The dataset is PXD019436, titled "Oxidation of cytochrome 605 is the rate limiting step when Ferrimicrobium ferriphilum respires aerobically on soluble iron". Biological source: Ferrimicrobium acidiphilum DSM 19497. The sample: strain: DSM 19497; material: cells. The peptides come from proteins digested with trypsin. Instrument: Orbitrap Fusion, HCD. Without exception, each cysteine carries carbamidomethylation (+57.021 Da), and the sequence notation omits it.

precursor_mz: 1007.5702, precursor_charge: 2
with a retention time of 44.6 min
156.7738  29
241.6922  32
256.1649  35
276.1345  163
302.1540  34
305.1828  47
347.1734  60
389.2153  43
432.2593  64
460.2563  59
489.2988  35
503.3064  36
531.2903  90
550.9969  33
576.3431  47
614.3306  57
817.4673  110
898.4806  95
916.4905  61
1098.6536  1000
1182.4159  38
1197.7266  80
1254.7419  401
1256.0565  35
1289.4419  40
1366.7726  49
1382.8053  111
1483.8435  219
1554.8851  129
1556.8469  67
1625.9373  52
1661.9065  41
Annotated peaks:
y3 +SAK: 305.1828
y5 +AI: 489.2988
y6 +S: 576.3431
y8 +LQ: 817.4673
y11 +PAI: 1098.6536
y12 +V: 1197.7266
y13 +G: 1254.7419
y14 +Q: 1382.8053
y15 +T: 1483.8435
y16 +A: 1554.8851
y17 +A: 1625.9373
b3 +GFA: 276.1345
b4 +L: 389.2153
b5 +A: 460.2563
b6 +A: 531.2903
b10: 916.4905
b7-H2O: 614.3306
b10-H2O: 898.4806
a5: 432.2593
internal ALA: 256.1649
First choice: GFALAATQGVPAILQSAISAK
How sure: 0.99
Modified residues: none
Monoisotopic mass: 2013.1259 Da
Intensity explained: 85%
Bond coverage: 12 of 20
Source protein: Low-affinity putrescine importer PlaP (plaP2, A0A0D8FT58)
Location: 299-319
Protein's organism: Ferrimicrobium acidiphilum
Observed mass: 2013.126 Da
Residues the ladder does not order: G1-A3, P11-I13, L14-Q15, A17-I18, S19-K21